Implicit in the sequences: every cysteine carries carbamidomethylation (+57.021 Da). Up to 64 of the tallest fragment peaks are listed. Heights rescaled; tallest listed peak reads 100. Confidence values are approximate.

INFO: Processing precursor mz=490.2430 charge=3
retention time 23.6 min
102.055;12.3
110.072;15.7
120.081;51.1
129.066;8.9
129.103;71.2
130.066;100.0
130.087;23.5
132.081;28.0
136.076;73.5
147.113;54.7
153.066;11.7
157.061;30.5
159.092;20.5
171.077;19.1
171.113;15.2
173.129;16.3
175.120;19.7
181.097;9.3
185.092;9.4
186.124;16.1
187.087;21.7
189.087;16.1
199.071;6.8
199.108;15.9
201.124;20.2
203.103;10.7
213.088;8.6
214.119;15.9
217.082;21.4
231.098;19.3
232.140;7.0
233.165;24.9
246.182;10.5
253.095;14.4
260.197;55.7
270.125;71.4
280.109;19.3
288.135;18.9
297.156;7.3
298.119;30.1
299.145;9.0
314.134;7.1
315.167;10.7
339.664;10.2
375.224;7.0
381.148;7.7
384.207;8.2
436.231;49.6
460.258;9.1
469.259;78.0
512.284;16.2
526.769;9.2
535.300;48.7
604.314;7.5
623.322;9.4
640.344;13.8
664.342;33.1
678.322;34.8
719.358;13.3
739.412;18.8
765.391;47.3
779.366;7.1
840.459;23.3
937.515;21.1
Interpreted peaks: y1 147.113; y2 260.197; y3 375.224; y4 512.284; y5 640.344; y6 739.412; y7 840.459; y8 937.515; y8++ 469.259; y9++ 526.769; y1-H2O 129.103; y1-NH3 130.087; y5-NH3 623.322; y8-H2O++ 460.258; b2-H2O 298.119; a1 102.055; a2 288.135; internal TDP 314.134; internal PTVQHD 678.322; Imm-H 110.072; Imm-W 159.092
Possible sequences:
* EWTDPTVQHDIK, 99%
Modifications: none | Molecular formula: C65H97N17O22 | Precursor mass error: +5.3 ppm | Matched intensity: 36% | Bonds covered: 9 of 11 | Observed mass: 1467.707 Da | Stretches of unproven order: E1-T3

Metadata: Experimental condition: material: dried whole insect powder. Cleaved with trypsin. Acquired on Q Exactive HF.